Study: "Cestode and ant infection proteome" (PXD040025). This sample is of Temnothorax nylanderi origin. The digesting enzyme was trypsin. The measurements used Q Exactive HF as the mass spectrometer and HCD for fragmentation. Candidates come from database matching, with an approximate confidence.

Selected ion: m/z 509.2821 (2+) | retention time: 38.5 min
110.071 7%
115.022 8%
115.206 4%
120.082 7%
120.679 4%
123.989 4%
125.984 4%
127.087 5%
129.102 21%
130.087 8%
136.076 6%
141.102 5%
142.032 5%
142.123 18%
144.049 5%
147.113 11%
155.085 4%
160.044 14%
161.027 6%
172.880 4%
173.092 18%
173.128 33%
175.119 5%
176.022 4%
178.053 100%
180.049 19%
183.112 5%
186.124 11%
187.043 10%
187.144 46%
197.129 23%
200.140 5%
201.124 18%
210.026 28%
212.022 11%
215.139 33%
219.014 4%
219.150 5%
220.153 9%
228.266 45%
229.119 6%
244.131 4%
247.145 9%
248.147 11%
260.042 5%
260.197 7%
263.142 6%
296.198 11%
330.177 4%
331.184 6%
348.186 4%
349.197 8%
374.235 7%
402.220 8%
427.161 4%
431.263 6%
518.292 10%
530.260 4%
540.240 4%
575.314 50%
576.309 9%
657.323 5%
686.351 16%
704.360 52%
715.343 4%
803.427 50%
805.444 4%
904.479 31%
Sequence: ITVEGSGNLK
Est. probability: 99%
Modified residues: none; Chemical formula: C43H76N12O16; Precursor mass error: -0.6 ppm; Precursor neutral mass: 1016.550 Da; Stretches of unproven order: none
Labelled peaks: [(147.113, "y1"), (260.197, "y2"), (374.235, "y3"), (431.263, "y4"), (518.292, "y5"), (575.314, "y6"), (704.360, "y7"), (803.427, "y8"), (402.220, "y8++"), (904.479, "y9"), (215.139, "b2"), (129.102, "y1-H2O"), (130.087, "y1-NH3"), (686.351, "y7-H2O"), (197.129, "b2-H2O"), (296.198, "b3-H2O"), (187.144, "a2")]